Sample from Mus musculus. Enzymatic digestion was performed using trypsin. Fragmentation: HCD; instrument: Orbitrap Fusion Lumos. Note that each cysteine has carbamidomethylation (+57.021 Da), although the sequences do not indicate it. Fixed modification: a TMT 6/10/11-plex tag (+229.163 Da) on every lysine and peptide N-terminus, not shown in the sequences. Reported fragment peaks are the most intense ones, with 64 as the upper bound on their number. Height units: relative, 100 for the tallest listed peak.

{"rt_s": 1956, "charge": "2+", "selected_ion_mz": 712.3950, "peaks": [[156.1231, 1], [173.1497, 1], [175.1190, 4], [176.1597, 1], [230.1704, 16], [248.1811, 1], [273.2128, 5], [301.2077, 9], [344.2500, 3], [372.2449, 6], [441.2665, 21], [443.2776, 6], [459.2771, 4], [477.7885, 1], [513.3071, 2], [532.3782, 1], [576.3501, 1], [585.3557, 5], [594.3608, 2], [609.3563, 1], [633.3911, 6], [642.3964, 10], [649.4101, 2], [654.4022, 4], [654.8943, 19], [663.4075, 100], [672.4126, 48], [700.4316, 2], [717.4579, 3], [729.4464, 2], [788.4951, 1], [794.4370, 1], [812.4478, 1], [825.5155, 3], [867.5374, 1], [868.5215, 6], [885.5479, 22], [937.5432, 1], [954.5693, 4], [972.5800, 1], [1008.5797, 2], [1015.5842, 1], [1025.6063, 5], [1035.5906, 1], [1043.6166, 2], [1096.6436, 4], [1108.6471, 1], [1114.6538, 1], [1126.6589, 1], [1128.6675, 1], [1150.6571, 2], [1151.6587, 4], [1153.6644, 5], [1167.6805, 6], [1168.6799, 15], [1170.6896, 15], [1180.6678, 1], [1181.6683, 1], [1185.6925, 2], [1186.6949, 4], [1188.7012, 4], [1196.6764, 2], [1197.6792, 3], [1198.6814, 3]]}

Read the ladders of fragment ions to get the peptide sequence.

From precursor m/z 712.3950 and charge 2+, the neutral mass comes to 1422.775 Da.

We read the y series from the C-terminus, starting from water plus a proton (19.018):
y1 175.1190: +156.1012 = R
y2 532.3782: +357.2592 = K(+229.16)
y4 717.4579: +185.0797 = a mass that would fit A + N, or G + Q
y5 788.4951: +71.0372 = A
y6 885.5479: +97.0528 = P
From: last y ion; to: whole peptide (MH+); difference: 538.23 = a gap, left open

b ladder, starting at 1.007 for a proton, read from the N-terminus:
b1 301.2077: +300.2004 = A with the terminal +229.16
b2 372.2449: +71.0372 = A

From b 372.2449, y 885.5479 and the neutral mass: 167.00 = S(+79.97)

These steps get as far as AAS(ph)PA[gap 185.0797]KR, leaving the gaps open.

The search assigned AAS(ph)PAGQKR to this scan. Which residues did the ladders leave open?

The gap of 185.0797 is GQ, calculated 185.080.
Total: 1422.775 Da calculated, 1422.775 Da from the precursor.

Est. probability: 0.99
Peak labels: 175.12 is y1; 230.17 is whole tag; 273.21 is a1; 301.21 is b1; 344.25 is a2; 372.24 is b2; 441.27 is b3-H3PO4; 443.28 is y6²⁺; 477.79 is y7-H3PO4²⁺; 513.31 is y8-H3PO4²⁺; 532.38 is y2; 576.35 is b8-H3PO4²⁺; 609.36 is b5-H3PO4; 663.41 is parent-H3PO4²⁺; 700.43 is y4-NH3; 717.46 is y4; 788.50 is y5; 794.44 is b7-H3PO4; 868.52 is y6-NH3; 885.55 is y6; 954.57 is y7-H3PO4; 1025.61 is y8-H3PO4